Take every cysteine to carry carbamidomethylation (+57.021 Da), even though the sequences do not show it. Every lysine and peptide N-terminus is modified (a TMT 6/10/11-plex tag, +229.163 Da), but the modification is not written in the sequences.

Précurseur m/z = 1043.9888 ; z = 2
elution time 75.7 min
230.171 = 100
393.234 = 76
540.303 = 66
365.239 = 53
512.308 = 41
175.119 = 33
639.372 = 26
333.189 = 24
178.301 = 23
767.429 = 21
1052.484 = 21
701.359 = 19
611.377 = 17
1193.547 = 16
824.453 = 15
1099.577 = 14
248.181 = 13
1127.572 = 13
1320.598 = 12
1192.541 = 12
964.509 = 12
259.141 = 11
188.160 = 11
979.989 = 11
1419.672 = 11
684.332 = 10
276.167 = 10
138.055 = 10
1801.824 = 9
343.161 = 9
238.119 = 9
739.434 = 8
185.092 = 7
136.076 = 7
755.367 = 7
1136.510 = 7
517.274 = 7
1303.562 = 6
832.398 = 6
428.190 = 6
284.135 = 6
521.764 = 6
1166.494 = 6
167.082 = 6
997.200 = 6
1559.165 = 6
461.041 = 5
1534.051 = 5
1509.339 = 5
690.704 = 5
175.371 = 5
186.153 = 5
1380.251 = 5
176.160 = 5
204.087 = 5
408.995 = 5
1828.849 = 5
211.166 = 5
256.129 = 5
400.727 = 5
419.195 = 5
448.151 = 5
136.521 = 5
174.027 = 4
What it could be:
1) YFVQGM[Oxidation]GYM[Oxidation]PSASMTR	0.45
2) YFVQGM[Oxidation]GYMPSASM[Oxidation]TR	0.30
3) YFVQGMGYM[Oxidation]PSASM[Oxidation]TR	0.15
Taxon: Mus musculus
Peak assignments (top candidate): 230.171: tag ion; 393.234: b1; 540.303: b2; 365.239: a1; 512.308: a2; 175.119: y1; 639.372: b3; 767.429: b4; 1052.484: y10-CH4SO; 611.377: a3; 824.453: b5; 1127.572: b8-CH4SO; 1320.598: b9-H2O; 964.509: b7-CH4SO; 259.141: y2-NH3; 276.167: y2; 343.161: int. PSAS; 238.119: int. PSA-H2O; 739.434: a4; 185.092: int. PS; 136.076: Imm-Y; 832.398: y8-CH4SO; 167.082: int. PS-H2O; 256.129: int. PSA

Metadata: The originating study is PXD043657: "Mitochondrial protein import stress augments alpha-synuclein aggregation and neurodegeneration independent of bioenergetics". Sample origin: Mus musculus. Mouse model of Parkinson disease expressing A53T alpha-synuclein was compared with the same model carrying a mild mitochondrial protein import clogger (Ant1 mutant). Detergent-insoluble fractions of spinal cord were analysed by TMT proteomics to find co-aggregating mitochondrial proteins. Sample conditions: material: spinal cord, Triton X-100 insoluble fraction; extract: 0.5% Triton X-100 insoluble fraction. The peptides come from proteins digested with trypsin. The instrument used was Orbitrap Fusion Lumos.